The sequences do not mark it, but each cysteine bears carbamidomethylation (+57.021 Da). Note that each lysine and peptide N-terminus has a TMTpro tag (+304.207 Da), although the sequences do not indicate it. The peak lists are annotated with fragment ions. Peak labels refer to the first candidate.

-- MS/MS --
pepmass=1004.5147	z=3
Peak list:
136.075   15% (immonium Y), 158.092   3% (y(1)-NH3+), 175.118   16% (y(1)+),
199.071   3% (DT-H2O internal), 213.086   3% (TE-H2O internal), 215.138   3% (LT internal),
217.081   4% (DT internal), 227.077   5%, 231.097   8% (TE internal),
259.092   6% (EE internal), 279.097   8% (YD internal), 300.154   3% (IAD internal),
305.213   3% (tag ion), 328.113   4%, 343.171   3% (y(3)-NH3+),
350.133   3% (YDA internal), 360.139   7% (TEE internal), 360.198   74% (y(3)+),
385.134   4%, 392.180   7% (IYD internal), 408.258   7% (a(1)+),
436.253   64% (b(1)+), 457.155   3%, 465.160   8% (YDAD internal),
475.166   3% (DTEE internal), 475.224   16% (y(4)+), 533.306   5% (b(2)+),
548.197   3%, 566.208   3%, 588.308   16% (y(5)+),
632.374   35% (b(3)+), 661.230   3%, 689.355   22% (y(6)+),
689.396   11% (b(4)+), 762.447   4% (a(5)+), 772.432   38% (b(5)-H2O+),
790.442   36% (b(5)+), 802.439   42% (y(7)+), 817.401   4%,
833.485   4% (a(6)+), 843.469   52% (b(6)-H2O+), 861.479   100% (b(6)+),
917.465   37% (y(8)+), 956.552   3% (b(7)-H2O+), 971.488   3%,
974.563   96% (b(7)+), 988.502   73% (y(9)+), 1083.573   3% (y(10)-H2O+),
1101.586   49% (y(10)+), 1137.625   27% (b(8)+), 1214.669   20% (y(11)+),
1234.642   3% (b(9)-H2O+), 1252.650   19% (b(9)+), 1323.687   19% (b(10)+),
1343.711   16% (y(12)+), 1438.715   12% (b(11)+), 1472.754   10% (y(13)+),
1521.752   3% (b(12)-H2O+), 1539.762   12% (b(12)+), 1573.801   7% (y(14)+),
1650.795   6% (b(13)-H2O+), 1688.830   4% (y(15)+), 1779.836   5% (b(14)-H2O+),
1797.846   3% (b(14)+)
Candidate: MPVGTAIYDADTEELIADLTIDGQR, firm
Elemental formula: C124[13C]7H212N30[15N]2O46S; Calculated monoisotopic mass: 3010.5130 Da; Precursor mass error: +3.1 ppm; Bond coverage: 23 of 24

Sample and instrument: The protein sample was treated with trypsin for digestion. Spectrometer: Orbitrap Exploris 480. Where isotope peaks gave a fragment's charge, it was converted to its singly charged m/z.